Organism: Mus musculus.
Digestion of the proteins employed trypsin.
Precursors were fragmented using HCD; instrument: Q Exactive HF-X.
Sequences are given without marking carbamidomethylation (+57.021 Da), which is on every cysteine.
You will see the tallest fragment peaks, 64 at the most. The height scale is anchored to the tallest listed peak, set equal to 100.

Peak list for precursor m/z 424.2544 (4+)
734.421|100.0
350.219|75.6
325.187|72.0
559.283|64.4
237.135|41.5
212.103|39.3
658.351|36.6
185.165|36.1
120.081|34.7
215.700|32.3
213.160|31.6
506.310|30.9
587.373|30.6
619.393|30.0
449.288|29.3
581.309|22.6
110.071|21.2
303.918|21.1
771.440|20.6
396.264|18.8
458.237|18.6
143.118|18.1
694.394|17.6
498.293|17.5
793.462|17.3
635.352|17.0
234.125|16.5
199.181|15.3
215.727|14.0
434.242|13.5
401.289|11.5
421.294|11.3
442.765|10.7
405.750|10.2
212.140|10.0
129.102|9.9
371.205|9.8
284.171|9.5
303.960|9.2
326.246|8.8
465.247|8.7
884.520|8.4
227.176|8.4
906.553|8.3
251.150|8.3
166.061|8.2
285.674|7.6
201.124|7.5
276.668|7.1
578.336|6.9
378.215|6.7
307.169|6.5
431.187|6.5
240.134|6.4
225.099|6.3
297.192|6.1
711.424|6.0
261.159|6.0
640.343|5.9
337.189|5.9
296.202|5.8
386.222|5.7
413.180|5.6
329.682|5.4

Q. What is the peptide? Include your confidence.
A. QKPPFLVLLVTSSHK, 99%

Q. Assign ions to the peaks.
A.
Imm-H 110.071
b2-H2O++ 120.081
y1-H2O 129.102
b2-NH3 240.134
y2 284.171
LVL internal 326.246
y6++ 329.682
b3-NH3 337.189
y3 371.205
y7++ 386.222
b7++ 405.750
TSSH internal 413.180
b4-NH3 434.242
y8++ 442.765
y4 458.237
y5 559.283
b5-NH3 581.309
y6-H2O 640.343
y6 658.351
b6-NH3 694.394
b6 711.424
y7 771.440
b7-NH3 793.462
y8 884.520
b8-NH3 906.553

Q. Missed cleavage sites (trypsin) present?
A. None.